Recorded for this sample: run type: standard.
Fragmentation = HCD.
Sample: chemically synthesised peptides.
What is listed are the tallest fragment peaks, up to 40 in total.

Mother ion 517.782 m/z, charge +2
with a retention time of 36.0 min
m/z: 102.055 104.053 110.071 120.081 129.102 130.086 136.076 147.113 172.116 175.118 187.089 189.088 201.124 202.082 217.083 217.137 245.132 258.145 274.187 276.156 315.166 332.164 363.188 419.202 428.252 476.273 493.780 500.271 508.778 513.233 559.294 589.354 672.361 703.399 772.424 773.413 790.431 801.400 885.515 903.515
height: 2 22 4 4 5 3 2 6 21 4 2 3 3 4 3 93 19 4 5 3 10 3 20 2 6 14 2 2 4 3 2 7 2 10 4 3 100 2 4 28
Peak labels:
y(1) +K 147.113
y(2) +E 276.156
y(3) +S 363.188
y(4) +L 476.273
y(5) +I 589.354
y(6) +N 703.399
y(7) +S 790.431
y(8) +L 903.515
b(2) +ML 245.132
b(3) +S 332.164
b(5) +NI 559.294
y(1)-H2O 129.102
y(1)-NH3 130.086
y(2)-H2O 258.145
y(7)-H2O 772.424
a(2) 217.137
parent-H2O^2 508.778
int. SE-CO 189.088
int. LS 201.124
int. SN 202.082
int. SE 217.083
int. LSN 315.166
int. LSNI 428.252
Imm-E 102.055
Imm-M 104.053
Peptide: MLSNILSEK
Est. probability: 99%
Cleavages seen: 8 of 8
Precursor neutral mass: 1033.549 Da
Order not shown by the fragments: none